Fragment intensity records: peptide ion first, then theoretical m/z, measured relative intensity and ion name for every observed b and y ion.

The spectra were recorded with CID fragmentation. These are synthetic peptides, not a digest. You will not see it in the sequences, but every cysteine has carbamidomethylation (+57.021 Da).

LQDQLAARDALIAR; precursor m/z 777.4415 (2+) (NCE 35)
    357.177 : 20 b3
    359.240 : 20 y3
    472.324 : 20 y4
    478.785 : 20 y9(2+)
    485.235 : 10 b4
    535.327 : 20 y10(2+)
    541.783 : 20 b10(2+)
    543.361 : 430 y5
    598.320 : 20 b5
    599.357 : 999 y11(2+)
    654.867 : 50 b12(2+)
    656.870 : 70 y12(2+)
    658.388 : 60 y6
    720.900 : 20 y13(2+)
    740.394 : 10 b7
    896.495 : 60 b8
    1011.522 : 450 b9
    1082.559 : 30 b10
    1195.643 : 60 b11
    1308.727 : 50 b12
    1379.764 : 100 b13

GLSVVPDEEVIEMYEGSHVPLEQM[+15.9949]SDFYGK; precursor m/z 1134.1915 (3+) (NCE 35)
    456.282 : 20 b5
    1067.466 : 10 y18(2+)
    1188.530 : 10 y20(2+)
    1302.585 : 10 y22(2+)
    1330.598 : 30 y11
    1367.107 : 10 y23(2+)
    1424.620 : 20 y24(2+)
    1473.146 : 999 y25(2+)
    1522.681 : 160 y26(2+)
    1572.215 : 20 y27(2+)
    1615.731 : 30 y28(2+)

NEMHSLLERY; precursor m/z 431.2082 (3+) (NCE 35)
    182.081 : 33 y1
    234.116 : 16 y3(2+)
    244.093 : 213 b2
    290.658 : 197 y4(2+)
    338.182 : 49 y2
    347.200 : 49 y5(2+)
    356.658 : 49 b6(2+)
    375.133 : 16 b3
    390.716 : 131 y6(2+)
    413.200 : 131 b7(2+)
    459.246 : 65 y7(2+)
    467.225 : 475 y3
    512.192 : 33 b4
    524.766 : 999 y8(2+)
    555.772 : 33 b9(2+)
    580.309 : 491 y4
    589.287 : 279 y9(2+)
    712.308 : 33 b6
    780.425 : 33 y6